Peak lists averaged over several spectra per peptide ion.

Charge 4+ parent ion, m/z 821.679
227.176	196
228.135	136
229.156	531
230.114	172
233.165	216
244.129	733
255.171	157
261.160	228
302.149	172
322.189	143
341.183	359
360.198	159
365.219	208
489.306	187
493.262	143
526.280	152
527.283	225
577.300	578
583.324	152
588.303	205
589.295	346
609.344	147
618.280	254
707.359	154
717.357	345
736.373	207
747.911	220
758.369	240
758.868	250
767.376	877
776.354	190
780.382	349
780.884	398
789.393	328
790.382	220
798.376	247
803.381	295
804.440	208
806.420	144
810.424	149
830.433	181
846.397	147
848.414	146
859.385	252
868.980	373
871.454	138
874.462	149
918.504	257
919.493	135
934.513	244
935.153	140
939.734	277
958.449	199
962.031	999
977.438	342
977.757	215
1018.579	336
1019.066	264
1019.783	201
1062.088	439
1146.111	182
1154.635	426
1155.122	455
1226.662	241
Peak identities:
y18 2+: 962.031
y22 2+ isotope: 1155.122
y20 2+: 1062.088
y22 2+: 1154.635
y16 2+: 868.980
y19 2+: 1018.579
y8-NH3: 789.393
y19 2+ isotope: 1019.066
y17 2+: 918.504
b8-H2O: 859.385
y9: 934.513
y14 2+: 747.911
y15 2+: 804.440
b9-H2O: 958.449
b7: 776.354
y22-NH3 2+: 1146.111
y7: 707.359
y8: 806.420
y5: 493.262
Plausible peptides:
#1 LAEGEEFTVGQSISVELFADVKKVDVTGTSK [0.90]
Theoretical neutral mass: 3282.6871 Da
Bond coverage: 13 of 30
Protein: Large ribosomal subunit protein uL3 (rplC, P60438)
Residues: 84-114
Protein's organism: Escherichia coli
Order not shown by the fragments: L1-F7, T8-V9, G10-Q11, F18-K22, D25-V26, T27-K31

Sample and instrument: The origin of the sample is Escherichia coli. Tandem mass spectra were obtained by HCD.